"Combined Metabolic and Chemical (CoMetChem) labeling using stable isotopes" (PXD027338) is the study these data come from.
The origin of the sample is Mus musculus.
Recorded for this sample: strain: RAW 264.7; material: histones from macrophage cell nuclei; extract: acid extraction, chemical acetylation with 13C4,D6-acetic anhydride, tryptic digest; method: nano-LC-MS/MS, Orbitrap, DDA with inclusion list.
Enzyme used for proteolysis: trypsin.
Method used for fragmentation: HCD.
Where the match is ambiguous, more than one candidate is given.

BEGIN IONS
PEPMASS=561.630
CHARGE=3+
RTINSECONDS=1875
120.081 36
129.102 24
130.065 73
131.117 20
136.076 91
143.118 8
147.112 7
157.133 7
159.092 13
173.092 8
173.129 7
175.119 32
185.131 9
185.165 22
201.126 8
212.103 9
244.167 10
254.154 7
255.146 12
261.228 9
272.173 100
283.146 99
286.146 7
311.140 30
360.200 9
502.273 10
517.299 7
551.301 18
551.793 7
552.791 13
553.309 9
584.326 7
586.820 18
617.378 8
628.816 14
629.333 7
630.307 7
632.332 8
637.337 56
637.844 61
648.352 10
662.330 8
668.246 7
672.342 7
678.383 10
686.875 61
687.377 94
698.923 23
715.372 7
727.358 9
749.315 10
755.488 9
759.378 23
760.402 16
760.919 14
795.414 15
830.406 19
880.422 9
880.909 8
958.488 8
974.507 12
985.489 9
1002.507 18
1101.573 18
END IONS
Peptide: YFVTAVSRPGFGEPR - 0.99
Modified residues: none; Calculated monoisotopic mass: 1681.8576 Da; Bond coverage: 10 of 14
Explained peaks:
mz,ion
120.081,F immonium
136.076,Y immonium
173.092,internal TA
173.129,internal VT-CO
175.119,y1+
201.126,internal VT
255.146,y2-NH3+
272.173,y2+
283.146,a2+
311.140,b2+
502.273,b9-H2O++
551.301,y10++
586.820,y11++
628.816,y12-NH3++
637.337,y12++
637.844,y12++ 13C
662.330,y6+
686.875,y13++
687.377,y13++ 13C
759.378,y7+
760.402,y14++
985.489,y9-NH3+
1002.507,y9+
1101.573,y10+